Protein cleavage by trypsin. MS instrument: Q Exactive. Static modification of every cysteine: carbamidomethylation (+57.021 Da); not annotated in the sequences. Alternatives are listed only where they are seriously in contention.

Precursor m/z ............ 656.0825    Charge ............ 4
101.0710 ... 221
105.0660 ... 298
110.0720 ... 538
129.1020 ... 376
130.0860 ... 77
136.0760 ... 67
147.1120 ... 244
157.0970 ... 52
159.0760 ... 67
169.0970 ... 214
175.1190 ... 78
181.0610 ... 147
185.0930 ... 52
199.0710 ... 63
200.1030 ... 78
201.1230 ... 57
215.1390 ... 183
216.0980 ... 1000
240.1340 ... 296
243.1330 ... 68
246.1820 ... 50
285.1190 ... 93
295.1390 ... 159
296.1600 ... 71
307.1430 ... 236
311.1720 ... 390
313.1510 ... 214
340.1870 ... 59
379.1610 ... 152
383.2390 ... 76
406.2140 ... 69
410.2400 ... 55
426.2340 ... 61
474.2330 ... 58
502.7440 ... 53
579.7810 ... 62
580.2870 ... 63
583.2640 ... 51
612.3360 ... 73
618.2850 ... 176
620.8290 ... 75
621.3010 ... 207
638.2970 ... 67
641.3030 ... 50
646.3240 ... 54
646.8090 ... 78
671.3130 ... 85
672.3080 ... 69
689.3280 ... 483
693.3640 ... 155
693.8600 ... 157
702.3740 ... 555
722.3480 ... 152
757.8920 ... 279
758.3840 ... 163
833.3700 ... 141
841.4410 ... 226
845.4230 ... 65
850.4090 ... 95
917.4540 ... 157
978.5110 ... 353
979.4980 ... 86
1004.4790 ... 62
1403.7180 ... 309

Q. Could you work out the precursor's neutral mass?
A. First m/z − 1.00728, then × 4: 2620.301 Da.

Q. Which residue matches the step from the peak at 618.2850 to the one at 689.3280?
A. The separation is 71.0430, consistent with alanine (A) at residue mass 71.0371.

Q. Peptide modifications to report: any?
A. No, none to report.

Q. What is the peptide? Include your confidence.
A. SQYPAAAVGSSAQPSQIHTQTQHVK
Posterior probability: 0.99

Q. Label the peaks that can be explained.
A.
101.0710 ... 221 [imm. Q]
105.0660 ... 298 [unassigned]
110.0720 ... 538 [imm. H]
129.1020 ... 376 [y(1)-H2O]
130.0860 ... 77 [y(1)-NH3]
136.0760 ... 67 [imm. Y]
147.1120 ... 244 [y(1)]
157.0970 ... 52 [internal-VG]
159.0760 ... 67 [internal-SA]
169.0970 ... 214 [internal-PA]
175.1190 ... 78 [unassigned]
181.0610 ... 147 [unassigned]
185.0930 ... 52 [internal-PS]
199.0710 ... 63 [b(2)-NH3]
200.1030 ... 78 [internal-AQ]
201.1230 ... 57 [unassigned]
215.1390 ... 183 [unassigned]
216.0980 ... 1000 [b(2)]
240.1340 ... 296 [internal-PAA]
243.1330 ... 68 [unassigned]
246.1820 ... 50 [y(2)]
285.1190 ... 93 [unassigned]
295.1390 ... 159 [internal-QPS-H2O]
296.1600 ... 71 [unassigned]
307.1430 ... 236 [unassigned]
311.1720 ... 390 [internal-PAAA]
313.1510 ... 214 [internal-QPS]
340.1870 ... 59 [unassigned]
379.1610 ... 152 [b(3)]
383.2390 ... 76 [y(3)]
406.2140 ... 69 [unassigned]
410.2400 ... 55 [internal-PAAAV]
426.2340 ... 61 [internal-PSQI]
474.2330 ... 58 [unassigned]
502.7440 ... 53 [unassigned]
579.7810 ... 62 [unassigned]
580.2870 ... 63 [unassigned]
583.2640 ... 51 [unassigned]
612.3360 ... 73 [y(5)]
618.2850 ... 176 [b(6)]
620.8290 ... 75 [unassigned]
621.3010 ... 207 [unassigned]
638.2970 ... 67 [unassigned]
641.3030 ... 50 [unassigned]
646.3240 ... 54 [unassigned]
646.8090 ... 78 [unassigned]
671.3130 ... 85 [b(7)-H2O]
672.3080 ... 69 [b(7)-NH3]
689.3280 ... 483 [b(7)]
693.3640 ... 155 [y(12)-H2O 2+]
693.8600 ... 157 [y(12)-NH3 2+]
702.3740 ... 555 [y(12) 2+]
722.3480 ... 152 [unassigned]
757.8920 ... 279 [y(13)-NH3 2+]
758.3840 ... 163 [unassigned]
833.3700 ... 141 [unassigned]
841.4410 ... 226 [y(7)]
845.4230 ... 65 [b(9)]
850.4090 ... 95 [unassigned]
917.4540 ... 157 [y(17) 2+]
978.5110 ... 353 [y(8)]
979.4980 ... 86 [unassigned]
1004.4790 ... 62 [unassigned]
1403.7180 ... 309 [y(12)]

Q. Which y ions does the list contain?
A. y1, y2, y3, y5, y7, y8, y12 and y17.

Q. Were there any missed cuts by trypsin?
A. It has none.